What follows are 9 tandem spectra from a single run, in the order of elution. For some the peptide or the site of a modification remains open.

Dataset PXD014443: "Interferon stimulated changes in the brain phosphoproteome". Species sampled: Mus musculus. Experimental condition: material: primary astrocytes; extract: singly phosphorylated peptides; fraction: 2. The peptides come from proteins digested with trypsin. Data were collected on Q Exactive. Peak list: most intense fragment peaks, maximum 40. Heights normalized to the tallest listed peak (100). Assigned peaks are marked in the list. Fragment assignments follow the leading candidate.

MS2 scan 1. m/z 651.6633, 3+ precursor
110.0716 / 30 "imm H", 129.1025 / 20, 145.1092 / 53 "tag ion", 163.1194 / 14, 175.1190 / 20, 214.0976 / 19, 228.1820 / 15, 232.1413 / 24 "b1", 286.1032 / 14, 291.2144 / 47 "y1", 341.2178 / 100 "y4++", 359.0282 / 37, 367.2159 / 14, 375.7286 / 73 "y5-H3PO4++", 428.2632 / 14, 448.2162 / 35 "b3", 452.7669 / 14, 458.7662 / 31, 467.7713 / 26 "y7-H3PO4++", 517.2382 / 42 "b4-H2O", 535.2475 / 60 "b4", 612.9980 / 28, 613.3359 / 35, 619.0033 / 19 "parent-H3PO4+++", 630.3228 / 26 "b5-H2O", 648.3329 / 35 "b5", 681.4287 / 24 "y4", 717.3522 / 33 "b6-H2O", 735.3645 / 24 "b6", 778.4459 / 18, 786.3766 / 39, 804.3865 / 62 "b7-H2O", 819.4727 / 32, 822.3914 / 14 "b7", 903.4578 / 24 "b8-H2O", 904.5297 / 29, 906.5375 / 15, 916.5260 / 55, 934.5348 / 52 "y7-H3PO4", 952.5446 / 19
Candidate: (itraq4)-SSESLSSVPSS(ph)PHRK(itraq4) (probable)
Calculated mass: 1951.9608 Da
Precursor mass error: +3.7 ppm
Intensity explained: 63%
Precursor neutral mass: 1951.968 Da
Residues whose order the peaks leave open: S2-E3, V8-S11, P12-R14

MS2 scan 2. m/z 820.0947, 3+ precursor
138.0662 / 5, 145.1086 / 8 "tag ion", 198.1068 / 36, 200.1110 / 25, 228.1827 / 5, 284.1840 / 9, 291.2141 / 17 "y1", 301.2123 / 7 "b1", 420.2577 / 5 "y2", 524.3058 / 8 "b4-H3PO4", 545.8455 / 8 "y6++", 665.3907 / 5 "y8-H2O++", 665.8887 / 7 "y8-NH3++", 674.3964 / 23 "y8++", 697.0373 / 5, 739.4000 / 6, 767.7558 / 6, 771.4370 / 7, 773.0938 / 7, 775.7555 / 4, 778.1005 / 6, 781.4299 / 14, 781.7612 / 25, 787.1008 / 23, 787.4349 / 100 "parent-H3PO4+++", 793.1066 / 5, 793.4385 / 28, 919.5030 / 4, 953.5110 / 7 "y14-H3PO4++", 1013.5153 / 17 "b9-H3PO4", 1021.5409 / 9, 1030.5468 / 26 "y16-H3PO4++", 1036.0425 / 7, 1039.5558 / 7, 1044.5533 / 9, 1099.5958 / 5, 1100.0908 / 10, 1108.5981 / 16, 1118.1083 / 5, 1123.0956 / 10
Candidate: (itraq4)-RPGS(ph)VSSTDQERELK(itraq4)EK(itraq4) (uncertain); (itraq4)-RPGSVS(ph)STDQERELK(itraq4)EK(itraq4) (outside chance); (itraq4)-RPGSVSS(ph)TDQERELK(itraq4)EK(itraq4) (outside chance); (itraq4)-RPGSVSST(ph)DQERELK(itraq4)EK(itraq4) (outside chance)
Precursor neutral mass: 2457.262 Da

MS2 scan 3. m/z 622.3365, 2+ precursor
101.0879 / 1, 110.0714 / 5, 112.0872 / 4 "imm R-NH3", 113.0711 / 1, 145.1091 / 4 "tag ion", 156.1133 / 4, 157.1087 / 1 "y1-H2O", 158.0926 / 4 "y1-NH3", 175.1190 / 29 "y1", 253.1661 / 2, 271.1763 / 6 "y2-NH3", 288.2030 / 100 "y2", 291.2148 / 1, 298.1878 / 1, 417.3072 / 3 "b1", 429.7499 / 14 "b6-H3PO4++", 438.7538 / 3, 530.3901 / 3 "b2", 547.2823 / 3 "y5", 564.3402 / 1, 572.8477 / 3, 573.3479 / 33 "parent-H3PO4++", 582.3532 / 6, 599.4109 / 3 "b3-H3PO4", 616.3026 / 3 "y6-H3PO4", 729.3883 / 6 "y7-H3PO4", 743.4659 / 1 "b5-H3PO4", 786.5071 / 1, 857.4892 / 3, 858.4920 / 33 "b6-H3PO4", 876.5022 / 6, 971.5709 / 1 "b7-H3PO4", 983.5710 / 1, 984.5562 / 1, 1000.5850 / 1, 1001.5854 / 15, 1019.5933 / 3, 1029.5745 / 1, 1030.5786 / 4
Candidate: (itraq4)-K(itraq4)LS(ph)SGDLR (secure)
Calculated mass: 1242.6577 Da
Precursor mass error: +0.6 ppm
Intensity explained: 80%
Precursor neutral mass: 1242.658 Da
Residues whose order the peaks leave open: S4-D6

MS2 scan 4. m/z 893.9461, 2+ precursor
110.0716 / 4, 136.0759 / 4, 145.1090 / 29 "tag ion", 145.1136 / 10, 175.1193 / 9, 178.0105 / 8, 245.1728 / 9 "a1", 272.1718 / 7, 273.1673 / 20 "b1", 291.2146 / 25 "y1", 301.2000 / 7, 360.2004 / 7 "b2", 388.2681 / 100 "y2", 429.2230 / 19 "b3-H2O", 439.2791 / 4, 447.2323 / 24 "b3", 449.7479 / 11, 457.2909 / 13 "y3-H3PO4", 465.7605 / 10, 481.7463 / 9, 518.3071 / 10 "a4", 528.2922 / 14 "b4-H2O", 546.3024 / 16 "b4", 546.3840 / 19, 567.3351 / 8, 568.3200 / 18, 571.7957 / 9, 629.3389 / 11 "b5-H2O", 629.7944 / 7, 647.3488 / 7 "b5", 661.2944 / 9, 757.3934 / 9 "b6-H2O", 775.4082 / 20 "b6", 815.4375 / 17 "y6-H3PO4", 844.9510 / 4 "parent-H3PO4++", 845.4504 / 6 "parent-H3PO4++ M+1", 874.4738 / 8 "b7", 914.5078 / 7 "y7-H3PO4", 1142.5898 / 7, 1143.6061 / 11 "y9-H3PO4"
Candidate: (itraq4)-QSSVTQVTEQS(ph)PK(itraq4) (secure)
Calculated mass: 1785.8753 Da
Precursor mass error: +1.3 ppm
Intensity explained: 71%
Precursor neutral mass: 1785.878 Da
Residues whose order the peaks leave open: T8-S11

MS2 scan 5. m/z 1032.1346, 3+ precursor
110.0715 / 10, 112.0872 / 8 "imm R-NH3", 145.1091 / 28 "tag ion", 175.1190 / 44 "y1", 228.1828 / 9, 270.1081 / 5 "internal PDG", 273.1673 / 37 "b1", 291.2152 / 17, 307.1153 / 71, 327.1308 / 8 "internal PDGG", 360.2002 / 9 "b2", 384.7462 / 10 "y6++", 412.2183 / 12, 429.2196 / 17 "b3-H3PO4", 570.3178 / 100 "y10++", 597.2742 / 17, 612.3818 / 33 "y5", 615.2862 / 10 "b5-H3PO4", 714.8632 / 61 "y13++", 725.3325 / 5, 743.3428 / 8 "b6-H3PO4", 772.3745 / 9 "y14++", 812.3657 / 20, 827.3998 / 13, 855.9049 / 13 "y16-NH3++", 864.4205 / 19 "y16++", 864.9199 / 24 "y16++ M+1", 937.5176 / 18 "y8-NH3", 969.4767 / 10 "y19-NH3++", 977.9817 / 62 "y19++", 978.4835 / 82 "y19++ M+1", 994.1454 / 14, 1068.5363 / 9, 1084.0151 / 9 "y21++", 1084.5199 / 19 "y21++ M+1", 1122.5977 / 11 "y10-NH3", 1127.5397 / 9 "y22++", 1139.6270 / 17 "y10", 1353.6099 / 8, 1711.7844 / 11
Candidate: (itraq4)-QSS(ph)GEQSPDGGLPSDSSDGQGERPLNLR (probable)
Calculated mass: 3093.3758 Da
Precursor mass error: +2.0 ppm
Intensity explained: 76%
Precursor neutral mass: 3093.382 Da
Residues whose order the peaks leave open: S3-Q6, P8-D9, G10-L12, P13-S14, S16-D18, G19-E22, P24-L27

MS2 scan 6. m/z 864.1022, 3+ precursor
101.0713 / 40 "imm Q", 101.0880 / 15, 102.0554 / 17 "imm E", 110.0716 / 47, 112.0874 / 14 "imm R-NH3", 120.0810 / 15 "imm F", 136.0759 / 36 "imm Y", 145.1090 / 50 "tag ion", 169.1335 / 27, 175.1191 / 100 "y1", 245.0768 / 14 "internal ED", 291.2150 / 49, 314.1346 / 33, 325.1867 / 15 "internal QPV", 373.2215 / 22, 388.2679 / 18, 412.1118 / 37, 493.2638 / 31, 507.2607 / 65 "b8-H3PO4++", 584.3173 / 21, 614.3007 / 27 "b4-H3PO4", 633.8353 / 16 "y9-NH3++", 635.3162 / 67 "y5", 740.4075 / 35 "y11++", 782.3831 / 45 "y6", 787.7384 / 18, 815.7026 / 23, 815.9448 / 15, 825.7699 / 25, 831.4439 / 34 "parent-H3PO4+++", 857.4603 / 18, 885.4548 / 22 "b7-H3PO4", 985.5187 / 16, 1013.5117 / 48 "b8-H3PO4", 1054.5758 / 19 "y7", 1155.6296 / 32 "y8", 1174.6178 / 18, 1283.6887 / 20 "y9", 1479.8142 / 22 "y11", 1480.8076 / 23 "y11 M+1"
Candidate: (itraq4)-S(ph)REDLSAQPVQTK(itraq4)FPAYER (probable)
Calculated mass: 2589.2832 Da
Precursor mass error: +0.6 ppm
Intensity explained: 64%
Precursor neutral mass: 2589.285 Da
Residues whose order the peaks leave open: S1-Q8, P9-V10, P15-E18

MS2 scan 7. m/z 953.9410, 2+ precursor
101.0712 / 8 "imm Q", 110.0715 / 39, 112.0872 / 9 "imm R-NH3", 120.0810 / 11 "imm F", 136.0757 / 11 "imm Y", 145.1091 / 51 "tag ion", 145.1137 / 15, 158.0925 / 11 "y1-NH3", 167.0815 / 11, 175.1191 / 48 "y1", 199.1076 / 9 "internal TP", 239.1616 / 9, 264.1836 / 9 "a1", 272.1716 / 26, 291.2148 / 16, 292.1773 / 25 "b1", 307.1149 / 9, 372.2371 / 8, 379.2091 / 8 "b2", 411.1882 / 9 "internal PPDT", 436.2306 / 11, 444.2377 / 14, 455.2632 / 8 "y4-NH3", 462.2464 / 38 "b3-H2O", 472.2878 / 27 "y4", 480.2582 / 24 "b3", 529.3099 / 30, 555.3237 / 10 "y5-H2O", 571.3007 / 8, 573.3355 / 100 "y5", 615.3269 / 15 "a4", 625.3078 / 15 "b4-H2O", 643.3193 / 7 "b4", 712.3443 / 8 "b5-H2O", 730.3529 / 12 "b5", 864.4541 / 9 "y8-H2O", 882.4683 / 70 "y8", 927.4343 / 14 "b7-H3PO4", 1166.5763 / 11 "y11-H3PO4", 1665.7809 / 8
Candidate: (itraq4)-FSTYSQS(ph)PPDTPSLR (secure)
Calculated mass: 1905.8632 Da
Precursor mass error: +2.2 ppm
Intensity explained: 74%
Precursor neutral mass: 1905.867 Da
Residues whose order the peaks leave open: Q6-S7, P8-D10, P12-L14

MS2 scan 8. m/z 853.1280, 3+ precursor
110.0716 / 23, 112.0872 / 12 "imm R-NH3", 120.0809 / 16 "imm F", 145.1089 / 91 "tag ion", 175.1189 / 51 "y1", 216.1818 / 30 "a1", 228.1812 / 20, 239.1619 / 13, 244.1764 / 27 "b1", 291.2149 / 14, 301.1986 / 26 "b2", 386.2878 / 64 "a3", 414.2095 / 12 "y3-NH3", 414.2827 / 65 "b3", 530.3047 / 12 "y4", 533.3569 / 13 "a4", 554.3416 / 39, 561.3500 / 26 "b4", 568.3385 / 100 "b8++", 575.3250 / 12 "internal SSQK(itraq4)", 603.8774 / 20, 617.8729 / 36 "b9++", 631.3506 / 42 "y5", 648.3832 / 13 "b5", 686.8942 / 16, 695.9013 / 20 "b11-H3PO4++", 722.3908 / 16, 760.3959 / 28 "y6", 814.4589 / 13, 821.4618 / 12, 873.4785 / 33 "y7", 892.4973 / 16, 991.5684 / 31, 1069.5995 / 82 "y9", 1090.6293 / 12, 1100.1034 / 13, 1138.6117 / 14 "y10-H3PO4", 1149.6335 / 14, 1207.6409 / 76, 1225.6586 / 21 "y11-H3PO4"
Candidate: (itraq4)-VGLFSSQK(itraq4)VSS(ph)PVLETVQQR (probable)
Calculated mass: 2556.3556 Da
Precursor mass error: +2.6 ppm
Intensity explained: 71%
Precursor neutral mass: 2556.362 Da
Residues whose order the peaks leave open: S6-K8, S10-S11, P12-V13, V17-Q19

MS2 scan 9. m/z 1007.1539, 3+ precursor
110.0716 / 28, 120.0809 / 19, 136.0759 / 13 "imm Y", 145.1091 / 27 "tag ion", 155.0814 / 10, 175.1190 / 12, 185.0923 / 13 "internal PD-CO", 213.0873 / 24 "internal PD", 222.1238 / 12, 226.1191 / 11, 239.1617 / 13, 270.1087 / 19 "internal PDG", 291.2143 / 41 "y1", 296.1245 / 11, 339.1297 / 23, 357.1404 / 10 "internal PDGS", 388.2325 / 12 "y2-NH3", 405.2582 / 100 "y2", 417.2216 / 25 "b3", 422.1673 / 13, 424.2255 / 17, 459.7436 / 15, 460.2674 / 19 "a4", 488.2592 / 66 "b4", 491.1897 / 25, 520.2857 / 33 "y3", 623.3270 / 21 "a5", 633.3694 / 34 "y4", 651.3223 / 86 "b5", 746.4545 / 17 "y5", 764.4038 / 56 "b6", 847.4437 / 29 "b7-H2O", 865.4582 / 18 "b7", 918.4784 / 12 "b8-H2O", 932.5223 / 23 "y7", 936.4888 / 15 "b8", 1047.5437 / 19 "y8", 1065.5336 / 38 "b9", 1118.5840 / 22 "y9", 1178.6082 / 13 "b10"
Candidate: (itraq4)-TGNAYLTAELST(ph)PDGSVADGEILDNK(itraq4) (uncertain); (itraq4)-TGNAYLTAELS(ph)TPDGSVADGEILDNK(itraq4) (outside chance); (itraq4)-TGNAYLTAELSTPDGS(ph)VADGEILDNK(itraq4) (outside chance)
Precursor neutral mass: 3018.440 Da